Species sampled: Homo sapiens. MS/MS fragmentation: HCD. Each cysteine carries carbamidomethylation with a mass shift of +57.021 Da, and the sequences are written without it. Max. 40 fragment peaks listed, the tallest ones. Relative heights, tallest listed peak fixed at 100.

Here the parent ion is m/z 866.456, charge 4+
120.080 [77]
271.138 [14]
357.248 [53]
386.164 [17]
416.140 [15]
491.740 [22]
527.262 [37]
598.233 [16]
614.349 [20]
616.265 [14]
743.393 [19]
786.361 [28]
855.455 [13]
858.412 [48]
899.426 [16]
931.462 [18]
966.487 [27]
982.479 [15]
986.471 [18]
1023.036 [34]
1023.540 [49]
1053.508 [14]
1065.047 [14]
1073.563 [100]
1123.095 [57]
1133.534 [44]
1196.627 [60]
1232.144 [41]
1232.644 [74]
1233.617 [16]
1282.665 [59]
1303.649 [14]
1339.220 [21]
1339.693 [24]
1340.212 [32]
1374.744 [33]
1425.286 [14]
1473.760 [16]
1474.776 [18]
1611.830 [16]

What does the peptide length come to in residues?
Length: 33 residues.

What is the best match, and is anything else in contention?
VGNDETVALTAFVTIALHHGLAVFQDEGAEPLK 99%

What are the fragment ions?
y3+ +PLK (357.25), y6+ +GAE (614.35), y7+ +E (743.39), y8+ +D (858.41), y9+ +Q (986.47), y10+ +F (1133.53), y12+ +AV (1303.65), y14+ +GL (1473.76), y18++ (966.49), y19++ +I (1023.04), y20++ +T (1073.56), y21++ +V (1123.10), y22++ +F (1196.63), y23++ +A (1232.14), y24++ +T (1282.67), y24+++ (855.46), y25++ +L (1339.22), y26++ +A (1374.74), y28++ +TV (1474.78), b3+ +VGN (271.14), b4+ +D (386.16), b6+ +ET (616.27), b8+ +VA (786.36), b9+ +L (899.43), y20-NH3++ (1065.05), b6-H2O+ (598.23), b10-H2O+ (982.48), b11-H2O+ (1053.51), internal GNDE (416.14), immonium F (120.08), y19++ isotope (1023.54), y23++ isotope (1232.64)

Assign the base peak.
The annotation at m/z 1073.563 is y20++, which stands for the last 20 residues (TIALHHGLAVFQDEGAEPLK), charge 2+.

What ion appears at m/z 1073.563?
The ion y20++ gives the peak at m/z 1073.563; it corresponds to the last 20 residues (TIALHHGLAVFQDEGAEPLK), charge 2+.

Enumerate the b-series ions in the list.
b3, b4, b6, b8 and b9.

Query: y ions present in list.
y3, y6, y7, y8, y9, y10, y12, y14, y18, y19, y20, y21, y22, y23, y24, y25, y26 and y28.